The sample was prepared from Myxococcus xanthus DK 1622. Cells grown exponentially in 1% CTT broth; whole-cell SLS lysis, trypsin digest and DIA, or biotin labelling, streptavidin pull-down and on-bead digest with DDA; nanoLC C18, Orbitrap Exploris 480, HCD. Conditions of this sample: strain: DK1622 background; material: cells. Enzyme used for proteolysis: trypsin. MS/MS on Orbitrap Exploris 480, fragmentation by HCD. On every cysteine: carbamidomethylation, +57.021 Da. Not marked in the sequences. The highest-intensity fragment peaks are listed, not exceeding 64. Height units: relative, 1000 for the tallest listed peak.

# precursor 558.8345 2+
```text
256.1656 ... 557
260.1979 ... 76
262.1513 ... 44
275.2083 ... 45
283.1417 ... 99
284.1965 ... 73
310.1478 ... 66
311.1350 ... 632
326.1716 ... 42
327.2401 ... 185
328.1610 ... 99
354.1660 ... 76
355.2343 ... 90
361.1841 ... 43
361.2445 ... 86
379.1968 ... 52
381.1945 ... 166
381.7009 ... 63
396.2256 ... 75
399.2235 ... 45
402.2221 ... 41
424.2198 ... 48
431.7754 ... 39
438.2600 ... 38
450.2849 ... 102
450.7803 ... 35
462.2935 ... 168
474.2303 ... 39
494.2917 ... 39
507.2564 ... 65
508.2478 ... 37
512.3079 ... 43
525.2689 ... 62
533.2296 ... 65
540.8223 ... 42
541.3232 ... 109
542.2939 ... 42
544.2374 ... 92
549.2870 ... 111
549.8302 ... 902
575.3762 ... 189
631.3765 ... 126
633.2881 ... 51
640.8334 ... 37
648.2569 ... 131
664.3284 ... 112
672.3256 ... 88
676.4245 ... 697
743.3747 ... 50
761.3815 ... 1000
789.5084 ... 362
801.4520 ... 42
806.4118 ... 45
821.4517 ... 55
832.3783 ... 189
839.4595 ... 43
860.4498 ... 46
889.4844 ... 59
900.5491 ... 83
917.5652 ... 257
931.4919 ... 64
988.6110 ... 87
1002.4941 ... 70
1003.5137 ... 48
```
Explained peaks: 260.20 -> y2 +IK, 361.24 -> y3 +T, 462.29 -> y4 +T, 575.38 -> y5 +L, 676.42 -> y6 +T, 789.51 -> y7 +I, 917.57 -> y8 +Q, 988.61 -> y9 +A, 328.16 -> b3 +QAQ, 542.29 -> b5 +IT, 900.55 -> y8-NH3, 450.28 -> y8-H2O^2+, 310.15 -> b3-H2O, 311.14 -> b3-NH3, 424.22 -> b4-NH3, 525.27 -> b5-NH3, 839.46 -> b8-H2O, 549.83 -> precursor-H2O^2+
Interpretation: QAQITLTTIK (confidence 99%)
Calculated monoisotopic mass: 1115.6550 Da
Mass error: -0.5 ppm
Intensity explained: 46%
Protein match: Fic family protein (MXAN_2985, Q1D829)
Protein positions: 137-146
Protein's organism: Myxococcus xanthus
Neutral mass: 1115.654 Da